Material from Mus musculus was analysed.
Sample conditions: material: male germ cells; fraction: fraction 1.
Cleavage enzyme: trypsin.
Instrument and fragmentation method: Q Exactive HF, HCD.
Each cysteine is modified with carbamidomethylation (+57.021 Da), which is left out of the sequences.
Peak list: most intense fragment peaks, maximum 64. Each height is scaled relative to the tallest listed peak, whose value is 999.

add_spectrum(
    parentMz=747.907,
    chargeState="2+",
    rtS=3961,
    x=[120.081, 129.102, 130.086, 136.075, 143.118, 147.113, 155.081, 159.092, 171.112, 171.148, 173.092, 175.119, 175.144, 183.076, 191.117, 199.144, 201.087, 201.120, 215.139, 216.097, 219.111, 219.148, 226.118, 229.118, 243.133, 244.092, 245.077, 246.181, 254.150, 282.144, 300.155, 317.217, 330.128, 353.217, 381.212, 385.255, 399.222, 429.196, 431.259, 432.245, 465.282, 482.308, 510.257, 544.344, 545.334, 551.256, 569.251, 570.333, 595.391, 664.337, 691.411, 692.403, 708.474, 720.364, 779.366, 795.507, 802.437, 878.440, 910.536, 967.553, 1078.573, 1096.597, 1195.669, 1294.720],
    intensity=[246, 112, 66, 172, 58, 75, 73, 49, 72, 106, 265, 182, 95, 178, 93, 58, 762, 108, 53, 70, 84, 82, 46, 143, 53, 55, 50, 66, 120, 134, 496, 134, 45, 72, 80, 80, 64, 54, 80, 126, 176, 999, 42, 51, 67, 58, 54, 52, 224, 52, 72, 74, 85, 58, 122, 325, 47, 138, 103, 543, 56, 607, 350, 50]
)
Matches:
1. EAVVEGDSILPPLR	confident
Modified residues: none
Chemical formula: C66H111N17O22
Calculated monoisotopic mass: 1493.8090 Da
Bond coverage: 11 of 13
Observed mass: 1493.799 Da
Fragment matches:
143.118 → int(AV-CO)
171.112 → int(AV)
171.148 → int(VV-CO)
173.092 → a2
175.119 → y1
183.076 → b2-H2O
199.144 → int(VV)
201.087 → b2
229.118 → int(VE)
282.144 → b3-H2O
300.155 → b3
381.212 → b4-H2O
385.255 → y3
399.222 → b4
465.282 → y4-NH3
482.308 → y4
510.257 → b5-H2O
595.391 → y5
708.474 → y6
795.507 → y7
910.536 → y8
967.553 → y9
1096.597 → y10
1195.669 → y11